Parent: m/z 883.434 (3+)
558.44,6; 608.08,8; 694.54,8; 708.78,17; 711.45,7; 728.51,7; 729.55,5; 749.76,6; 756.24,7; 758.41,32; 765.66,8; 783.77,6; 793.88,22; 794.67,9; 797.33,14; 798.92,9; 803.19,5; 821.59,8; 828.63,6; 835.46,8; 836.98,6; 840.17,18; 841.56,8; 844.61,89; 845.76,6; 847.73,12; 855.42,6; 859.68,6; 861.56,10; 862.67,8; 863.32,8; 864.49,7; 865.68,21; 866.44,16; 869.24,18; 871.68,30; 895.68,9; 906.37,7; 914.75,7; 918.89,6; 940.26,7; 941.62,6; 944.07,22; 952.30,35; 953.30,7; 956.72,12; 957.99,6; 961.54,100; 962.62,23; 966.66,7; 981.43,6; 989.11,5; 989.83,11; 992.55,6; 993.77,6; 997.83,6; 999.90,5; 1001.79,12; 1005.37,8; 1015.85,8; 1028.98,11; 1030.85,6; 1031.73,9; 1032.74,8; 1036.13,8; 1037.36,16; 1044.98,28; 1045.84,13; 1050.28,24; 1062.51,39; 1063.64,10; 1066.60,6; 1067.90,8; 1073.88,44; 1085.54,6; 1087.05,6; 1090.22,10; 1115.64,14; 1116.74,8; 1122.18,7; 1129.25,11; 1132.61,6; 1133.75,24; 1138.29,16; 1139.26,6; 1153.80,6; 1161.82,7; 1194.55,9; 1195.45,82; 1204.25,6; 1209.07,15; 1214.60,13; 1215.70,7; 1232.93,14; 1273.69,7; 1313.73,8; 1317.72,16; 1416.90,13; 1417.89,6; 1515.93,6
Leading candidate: IQNEGWLDFDVVVATPDMMGVVGR
Certainty: strong, 90%
Intensity explained: 43%
Backbone bonds with an ion: 10 of 23
Ions assigned:
- b12++, 708.78
- b6, 728.51
- b13++, 758.41
- b14++, 793.88
- b7, 841.56
- b15++, 844.61
- y17-H2O++, 895.68
- y18-H2O++, 952.30
- b8, 956.72
- y9, 961.54
- y9 isotope, 962.62
- y10, 1062.51
- y10 isotope, 1063.64
- y20-H2O++, 1073.88
- b9-H2O, 1085.54
- y11-H2O, 1115.64
- y11-H2O isotope, 1116.74
- y11, 1133.75
- y21-H2O++, 1138.29
- y22++, 1204.25
- b22++, 1209.07
- b11, 1317.72
- b12, 1416.90
- b12 isotope, 1417.89
- b13, 1515.93

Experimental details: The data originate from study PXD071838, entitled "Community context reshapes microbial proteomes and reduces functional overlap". Pellets sonicated, supernatant proteins enriched with StrataClean beads; SDS-PAGE lanes cut and in-gel digested (pairwise pellets: S-Trap plus basic pH RP fractionation). C18 nanoLC 100 min gradient, CID on LTQ Orbitrap, Orbitrap Velos Pro or Orbitrap Elite. Cleavage enzyme: trypsin. How were the ions fragmented? By CID. Fragment tolerance: 0.5 m/z.